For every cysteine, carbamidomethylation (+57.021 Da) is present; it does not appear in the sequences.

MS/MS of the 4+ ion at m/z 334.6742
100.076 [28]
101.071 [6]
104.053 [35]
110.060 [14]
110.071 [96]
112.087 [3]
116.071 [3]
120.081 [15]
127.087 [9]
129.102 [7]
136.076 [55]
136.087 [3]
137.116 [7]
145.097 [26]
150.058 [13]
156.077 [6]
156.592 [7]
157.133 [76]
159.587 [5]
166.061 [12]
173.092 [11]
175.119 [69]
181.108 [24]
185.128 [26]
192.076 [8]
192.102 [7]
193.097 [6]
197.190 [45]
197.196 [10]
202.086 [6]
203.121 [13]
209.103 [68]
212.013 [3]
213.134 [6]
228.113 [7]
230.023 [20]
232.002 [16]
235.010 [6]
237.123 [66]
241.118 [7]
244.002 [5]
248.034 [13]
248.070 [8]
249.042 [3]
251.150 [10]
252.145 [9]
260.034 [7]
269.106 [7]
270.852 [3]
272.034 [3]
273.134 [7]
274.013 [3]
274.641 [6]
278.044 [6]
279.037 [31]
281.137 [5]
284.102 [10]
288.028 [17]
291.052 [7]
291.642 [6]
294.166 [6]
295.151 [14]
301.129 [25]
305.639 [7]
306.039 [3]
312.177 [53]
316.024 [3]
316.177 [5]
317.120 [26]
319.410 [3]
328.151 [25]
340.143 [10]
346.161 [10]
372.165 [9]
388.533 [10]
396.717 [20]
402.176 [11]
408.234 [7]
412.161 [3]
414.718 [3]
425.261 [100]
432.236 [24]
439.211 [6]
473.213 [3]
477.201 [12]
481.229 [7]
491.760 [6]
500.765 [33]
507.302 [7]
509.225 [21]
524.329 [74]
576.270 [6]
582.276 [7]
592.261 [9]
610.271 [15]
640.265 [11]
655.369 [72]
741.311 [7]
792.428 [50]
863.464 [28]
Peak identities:
- y1 +R, 175.12
- y2 +H, 312.18
- y2^2+, 156.59
- y3 +I, 425.26
- y3^2+, 213.13
- y4 +V, 524.33
- y5 +M, 655.37
- y6 +H, 792.43
- y6^2+, 396.72
- y7 +A, 863.46
- y7^2+, 432.24
- y8^2+ +H, 500.77
- y9^3+ +Y, 388.53
- b2 +AT, 173.09
- b4 +YH, 473.21
- y2-18, 294.17
- y2-17, 295.15
- y3-17, 408.23
- y4-17, 507.30
- a2, 145.10
- internal-HA-28, 181.11
- internal-HA, 209.10
- internal-IH, 251.15
- internal-HM, 269.11
- internal-YH-28, 273.13
- internal-YH, 301.13
- internal-AHM, 340.14
- internal-HAH, 346.16
- internal-YHA, 372.17
- internal-TYH, 402.18
- internal-AHMV, 439.21
- internal-HAHM, 477.20
- internal-YHAH, 509.23
- immonium M, 104.05
- immonium H, 110.07
- immonium R-17, 112.09
- immonium Y, 136.08
Putative peptide: ATYHAHMVIHR (confidence 99%)
Molecular formula: C59H90N20O14S; Calculated mass: 1334.6666 Da; Precursor mass error: +0.8 ppm; Bonds covered: 9 of 10; Protein: PR domain zinc finger protein 15 (PRDM15, P57071); Residues: 667-677; Measured neutral mass: 1334.668 Da

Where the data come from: In terms of species, the sample is from Homo sapiens. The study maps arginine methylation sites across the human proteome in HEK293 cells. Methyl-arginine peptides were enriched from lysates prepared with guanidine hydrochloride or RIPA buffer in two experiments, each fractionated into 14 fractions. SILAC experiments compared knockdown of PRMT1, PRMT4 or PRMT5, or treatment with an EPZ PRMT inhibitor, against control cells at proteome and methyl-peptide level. Sample details: strain: HEK293; material: cells; method: SILAC labelling; fraction: 13. Enzymatic digestion was performed using trypsin. Fragmentation method: HCD.